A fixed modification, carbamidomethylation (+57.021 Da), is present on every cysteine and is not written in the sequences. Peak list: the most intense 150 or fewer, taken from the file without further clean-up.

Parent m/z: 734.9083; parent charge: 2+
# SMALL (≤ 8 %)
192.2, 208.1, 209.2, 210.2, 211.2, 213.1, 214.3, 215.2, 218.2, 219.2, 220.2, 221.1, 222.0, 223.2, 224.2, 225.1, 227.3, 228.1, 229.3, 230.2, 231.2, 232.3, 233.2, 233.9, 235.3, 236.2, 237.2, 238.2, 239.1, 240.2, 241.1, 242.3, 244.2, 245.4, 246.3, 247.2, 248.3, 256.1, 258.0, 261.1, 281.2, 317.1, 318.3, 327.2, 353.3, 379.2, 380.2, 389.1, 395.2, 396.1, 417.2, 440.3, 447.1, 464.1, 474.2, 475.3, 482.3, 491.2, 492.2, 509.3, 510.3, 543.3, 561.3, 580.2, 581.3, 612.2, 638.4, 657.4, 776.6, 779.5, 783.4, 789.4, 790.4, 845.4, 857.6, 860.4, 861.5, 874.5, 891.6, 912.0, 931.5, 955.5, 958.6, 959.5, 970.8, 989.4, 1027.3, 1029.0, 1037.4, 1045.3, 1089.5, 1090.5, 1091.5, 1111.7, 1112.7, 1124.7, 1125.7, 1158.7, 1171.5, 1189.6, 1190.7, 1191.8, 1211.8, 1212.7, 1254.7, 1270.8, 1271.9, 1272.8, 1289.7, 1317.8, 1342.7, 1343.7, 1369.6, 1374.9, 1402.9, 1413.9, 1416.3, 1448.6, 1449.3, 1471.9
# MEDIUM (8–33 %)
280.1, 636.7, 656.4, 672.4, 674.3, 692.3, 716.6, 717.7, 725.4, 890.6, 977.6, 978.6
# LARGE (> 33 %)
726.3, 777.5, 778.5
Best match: VGTSFSIPVVSDVR[+6.0201]
Est. probability: 0.99
Formula: C59[13C]6H107N17O21 | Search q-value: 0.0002 | Observed mass: 1467.802 Da | Residues whose order the peaks leave open: V1-T3, S11-D12, V13-R14
Fragment ions: 280.1 (y2); 482.3 (y4); 581.3 (y5); 777.5 (y7); 890.6 (y8); 977.6 (y9); 1124.7 (y10); 1211.8 (y11); 692.3 (b7); 789.4 (b8); 1189.6 (b12); 327.2 (b4-18); 474.2 (b5-18); 561.3 (b6-18); 674.3 (b7-18); 726.3 (precursor-18^2+); 778.5 (y7 isotope); 790.4 (b8 isotope); 891.6 (y8 isotope); 978.6 (y9 isotope); 1125.7 (y10 isotope); 1212.7 (y11 isotope)

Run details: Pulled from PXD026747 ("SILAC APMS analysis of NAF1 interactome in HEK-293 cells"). The biological material was derived from Homo sapiens. Affinity purification of GFP-tagged H/ACA RNP proteins (NAF1, NHP2, GAR1) from inducible HEK293 cells with SILAC labelling against control cells without the tagged protein. The aim is to map the interactome and the assembly intermediates of box H/ACA RNPs. Experimental condition: strain: Flp-In T-REx 293; material: cells; time: 3 h induction. Digested with trypsin. These spectra were measured on LTQ Orbitrap Elite. Fragment masses are of low resolution, good to about 0.5 m/z.